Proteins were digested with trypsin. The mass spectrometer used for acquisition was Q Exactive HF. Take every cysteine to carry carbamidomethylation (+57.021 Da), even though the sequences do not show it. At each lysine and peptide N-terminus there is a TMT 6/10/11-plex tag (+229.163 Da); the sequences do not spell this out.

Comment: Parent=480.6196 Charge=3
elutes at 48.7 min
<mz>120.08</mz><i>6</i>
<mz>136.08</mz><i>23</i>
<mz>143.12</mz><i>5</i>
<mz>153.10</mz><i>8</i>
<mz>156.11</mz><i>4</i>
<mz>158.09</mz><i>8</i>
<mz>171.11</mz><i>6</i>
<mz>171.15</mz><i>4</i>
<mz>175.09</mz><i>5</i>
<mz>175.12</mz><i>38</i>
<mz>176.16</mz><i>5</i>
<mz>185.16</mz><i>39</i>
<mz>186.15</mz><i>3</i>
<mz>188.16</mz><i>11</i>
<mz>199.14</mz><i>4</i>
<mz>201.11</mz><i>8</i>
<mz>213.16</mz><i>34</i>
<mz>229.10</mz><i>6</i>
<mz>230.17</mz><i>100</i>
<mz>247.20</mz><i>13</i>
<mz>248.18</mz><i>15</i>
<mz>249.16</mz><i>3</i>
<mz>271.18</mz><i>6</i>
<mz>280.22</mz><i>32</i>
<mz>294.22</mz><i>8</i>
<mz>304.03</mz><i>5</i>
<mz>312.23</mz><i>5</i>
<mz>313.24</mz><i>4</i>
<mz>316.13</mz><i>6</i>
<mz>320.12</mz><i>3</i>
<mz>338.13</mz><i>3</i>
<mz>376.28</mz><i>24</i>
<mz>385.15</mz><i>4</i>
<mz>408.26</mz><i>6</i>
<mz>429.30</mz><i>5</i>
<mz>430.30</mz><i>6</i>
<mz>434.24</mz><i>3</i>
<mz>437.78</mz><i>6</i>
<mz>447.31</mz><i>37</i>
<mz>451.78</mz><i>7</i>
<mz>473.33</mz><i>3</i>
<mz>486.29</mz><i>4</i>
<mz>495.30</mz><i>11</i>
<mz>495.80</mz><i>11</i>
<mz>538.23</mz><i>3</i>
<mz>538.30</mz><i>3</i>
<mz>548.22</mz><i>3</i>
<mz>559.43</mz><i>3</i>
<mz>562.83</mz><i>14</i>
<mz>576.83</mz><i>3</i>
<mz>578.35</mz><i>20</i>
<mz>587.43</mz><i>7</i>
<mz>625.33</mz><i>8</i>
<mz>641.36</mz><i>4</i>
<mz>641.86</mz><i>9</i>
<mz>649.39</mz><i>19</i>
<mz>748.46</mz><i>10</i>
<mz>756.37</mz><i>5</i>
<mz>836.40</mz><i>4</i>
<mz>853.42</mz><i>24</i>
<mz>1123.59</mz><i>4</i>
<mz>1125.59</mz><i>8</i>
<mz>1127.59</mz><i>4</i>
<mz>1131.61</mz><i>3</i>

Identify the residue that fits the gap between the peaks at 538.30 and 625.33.
The spacing comes out at 87.03. That corresponds to serine (S), residue mass 87.03.

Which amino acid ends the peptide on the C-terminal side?
R, arginine.

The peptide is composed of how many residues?
The peptide has 8 residues.

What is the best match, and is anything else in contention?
{"KPMSSYLR": "99%"}

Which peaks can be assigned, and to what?
136.08 imm. Y, 158.09 y1-NH3, 175.12 y1, 230.17 tag ion, 271.18 y2-NH3, 294.22 b1^2+, 316.13 internal PMS, 320.12 internal SSY-H2O, 338.13 internal SSY, 408.26 b3^2+, 434.24 y3-NH3, 451.78 b4^2+, 486.29 b5-H2O^2+, 495.30 b5^2+, 495.80 b5^2+ isotope, 538.30 y4, 559.43 a1, 576.83 b6^2+, 587.43 b1, 625.33 y5, 756.37 y6, 836.40 y7-NH3, 853.42 y7